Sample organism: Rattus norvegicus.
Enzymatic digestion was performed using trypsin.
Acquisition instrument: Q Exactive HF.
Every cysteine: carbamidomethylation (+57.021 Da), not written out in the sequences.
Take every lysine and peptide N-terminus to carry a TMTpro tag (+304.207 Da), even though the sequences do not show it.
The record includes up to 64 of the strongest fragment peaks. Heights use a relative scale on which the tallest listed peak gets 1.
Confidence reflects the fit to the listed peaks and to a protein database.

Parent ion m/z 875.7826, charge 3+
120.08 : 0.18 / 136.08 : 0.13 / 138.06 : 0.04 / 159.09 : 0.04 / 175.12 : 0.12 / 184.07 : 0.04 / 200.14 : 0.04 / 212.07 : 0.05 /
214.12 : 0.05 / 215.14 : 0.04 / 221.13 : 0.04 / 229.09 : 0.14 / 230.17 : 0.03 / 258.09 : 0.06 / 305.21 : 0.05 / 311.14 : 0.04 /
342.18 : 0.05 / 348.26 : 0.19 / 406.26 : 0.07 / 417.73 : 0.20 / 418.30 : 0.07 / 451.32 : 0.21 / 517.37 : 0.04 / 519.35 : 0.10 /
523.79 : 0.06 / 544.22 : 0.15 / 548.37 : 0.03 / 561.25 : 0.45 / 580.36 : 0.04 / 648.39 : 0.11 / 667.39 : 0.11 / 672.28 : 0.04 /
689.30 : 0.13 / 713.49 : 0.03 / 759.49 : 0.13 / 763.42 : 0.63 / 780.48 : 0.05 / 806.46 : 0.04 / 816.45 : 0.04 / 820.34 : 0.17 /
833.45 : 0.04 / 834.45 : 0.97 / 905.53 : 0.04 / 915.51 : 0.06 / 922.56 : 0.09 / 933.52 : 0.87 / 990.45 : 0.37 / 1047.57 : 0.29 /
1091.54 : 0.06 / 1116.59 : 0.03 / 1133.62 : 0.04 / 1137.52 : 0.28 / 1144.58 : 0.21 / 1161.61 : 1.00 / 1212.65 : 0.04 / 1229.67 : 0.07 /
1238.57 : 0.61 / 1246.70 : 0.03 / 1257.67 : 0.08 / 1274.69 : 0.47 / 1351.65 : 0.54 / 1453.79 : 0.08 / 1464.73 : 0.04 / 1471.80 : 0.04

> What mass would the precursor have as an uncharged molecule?
First m/z − 1.00728, then × 3: 2624.326 Da.

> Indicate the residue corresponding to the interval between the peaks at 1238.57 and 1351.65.
Taking the difference yields 113.08, in agreement with leucine or isoleucine (L/I), residue mass 113.08.

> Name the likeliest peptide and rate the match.
TLEDAVNNIITFLGMQPCER
Estimated confidence: 99%

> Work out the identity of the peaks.
120.08 (Imm-F), 175.12 (y1), 214.12 (internal-VN), 215.14 (internal-IT), 229.09 (internal-NN), 258.09 (internal-PC), 305.21 (intact tag), 342.18 (internal-NNI), 406.26 (b1), 519.35 (b2), 544.22 (y4-NH3), 561.25 (y4), 648.39 (b3), 672.28 (y5-NH3), 689.30 (y5), 763.42 (b4), 806.46 (a5), 816.45 (b5-H2O), 820.34 (y6), 834.45 (b5), 905.53 (a6), 915.51 (b6-H2O), 933.52 (b6), 990.45 (y8), 1047.57 (b7), 1133.62 (a8), 1137.52 (y9), 1144.58 (b8-NH3), 1161.61 (b8), 1238.57 (y10), 1246.70 (a9), 1257.67 (b9-NH3), 1274.69 (b9), 1351.65 (y11), 1464.73 (y12), 1471.80 (b11-NH3)

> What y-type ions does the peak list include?
y1, y4, y5, y6, y8, y9, y10, y11 and y12.